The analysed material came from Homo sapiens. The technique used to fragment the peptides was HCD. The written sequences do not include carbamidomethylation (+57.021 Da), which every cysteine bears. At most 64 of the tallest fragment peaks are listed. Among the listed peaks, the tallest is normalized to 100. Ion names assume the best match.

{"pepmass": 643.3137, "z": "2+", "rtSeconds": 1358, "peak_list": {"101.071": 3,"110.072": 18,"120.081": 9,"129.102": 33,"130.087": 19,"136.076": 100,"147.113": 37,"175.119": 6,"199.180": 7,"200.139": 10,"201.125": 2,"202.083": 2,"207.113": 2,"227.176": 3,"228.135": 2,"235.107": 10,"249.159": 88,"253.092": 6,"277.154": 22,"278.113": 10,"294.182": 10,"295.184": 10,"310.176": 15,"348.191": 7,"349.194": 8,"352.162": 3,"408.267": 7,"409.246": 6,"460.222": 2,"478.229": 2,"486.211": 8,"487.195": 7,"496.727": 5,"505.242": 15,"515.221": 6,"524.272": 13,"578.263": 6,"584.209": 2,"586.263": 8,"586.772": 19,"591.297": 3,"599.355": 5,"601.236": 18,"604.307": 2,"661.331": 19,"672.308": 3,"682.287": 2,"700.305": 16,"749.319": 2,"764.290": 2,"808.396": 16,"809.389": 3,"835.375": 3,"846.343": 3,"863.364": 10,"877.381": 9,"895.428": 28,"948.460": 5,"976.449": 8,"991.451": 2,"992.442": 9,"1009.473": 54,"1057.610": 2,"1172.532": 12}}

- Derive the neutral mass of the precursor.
  1284.613 Da, i.e. (m/z − 1.00728) × 2.

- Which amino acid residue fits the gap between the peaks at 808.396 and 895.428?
  The gap is 87.032, which matches serine (S), residue mass 87.032.

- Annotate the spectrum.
  110.072 [immonium H]; 120.081 [immonium F]; 129.102 [y1-H2O]; 130.087 [y1-NH3]; 136.076 [immonium Y]; 147.113 [y1]; 202.083 [internal NS]; 207.113 [internal SF-CO]; 235.107 [internal SF]; 249.159 [a2]; 253.092 [internal HD]; 277.154 [b2]; 278.113 [internal YN]; 310.176 [y2]; 352.162 [internal HDV]; 409.246 [y3]; 460.222 [b4-H2O]; 478.229 [b4]; 486.211 [internal NSFH]; 487.195 [internal SFHD]; 496.727 [y8-NH3++]; 505.242 [y8++]; 515.221 [internal HDVY]; 524.272 [y4]; 578.263 [y9-NH3++]; 586.772 [y9++]; 661.331 [y5]; 808.396 [y6]; 877.381 [b7]; 895.428 [y7]; 948.460 [a8]; 976.449 [b8]; 991.451 [y8-H2O]; 992.442 [y8-NH3]; 1009.473 [y8]; 1172.532 [y9]

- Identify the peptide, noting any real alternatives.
  LYNSFHDVYK (confidence 99%)

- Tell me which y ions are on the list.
  y1, y2, y3, y4, y5, y6, y7, y8 and y9.

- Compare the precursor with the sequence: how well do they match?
  The m/z should be 643.3142 in theory, so the error is -0.8 ppm.

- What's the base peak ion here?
  That's immonium Y at m/z 136.076, in other words the immonium ion of tyrosine.